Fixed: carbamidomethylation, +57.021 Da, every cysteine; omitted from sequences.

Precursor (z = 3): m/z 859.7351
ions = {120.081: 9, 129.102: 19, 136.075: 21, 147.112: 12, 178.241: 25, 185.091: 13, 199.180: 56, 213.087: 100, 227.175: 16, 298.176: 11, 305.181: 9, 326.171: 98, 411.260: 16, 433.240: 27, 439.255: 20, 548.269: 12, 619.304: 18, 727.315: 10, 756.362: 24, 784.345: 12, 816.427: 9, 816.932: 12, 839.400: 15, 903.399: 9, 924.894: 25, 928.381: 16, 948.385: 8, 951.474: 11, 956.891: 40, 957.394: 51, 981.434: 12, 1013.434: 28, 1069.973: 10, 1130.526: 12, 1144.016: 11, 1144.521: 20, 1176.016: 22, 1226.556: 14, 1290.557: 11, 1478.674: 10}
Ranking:
1) IIPDILGGSEEYCNIM[Oxidation]HADGAGTK (confidence 0.99)
Modifications: oxidation on M16 | Precursor error: -2.0 ppm | Backbone bonds with an ion: 15 of 23 | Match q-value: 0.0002 | Observed mass: 2576.183 Da
Matched peaks: y1 (147.112), y3 (305.181), y5 (433.240), y6 (548.269), y7 (619.304), y8 (756.362), y9 (903.399), y11 (1130.526), y12 (1290.557), y13^2 (727.315), y17^2 (928.381), y18^2 (956.891), y19^2 (1013.434), y20^2 (1069.973), y22^2 (1176.016), y22^3 (784.345), b2 (227.175), b4 (439.255), y1-H2O (129.102), y9-CH4SO (839.400), y12-CH4SO (1226.556), y18-CH4SO^2 (924.894), y18-NH3^2 (948.385), y19-CH4SO^2 (981.434), y22-CH4SO^2 (1144.016), a2 (199.180), a4 (411.260), internal PD-CO (185.091), internal PD (213.087), internal IPD (326.171), imm(Y) (136.075), y18^2 M+1 (957.394), y22-CH4SO^2 M+1 (1144.521)

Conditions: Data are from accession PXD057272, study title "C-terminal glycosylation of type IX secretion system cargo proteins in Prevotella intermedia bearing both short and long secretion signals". Sample origin: Prevotella intermedia ATCC 25611 = DSM 20706. Recorded for this sample: strain: ATCC 25611; medium: brain-heart infusion and tryptic soy broth with hemin, vitamin K and cysteine; time: 24 h growth. Proteins were digested with trypsin. Fragmentation: HCD; instrument: Orbitrap Fusion Lumos.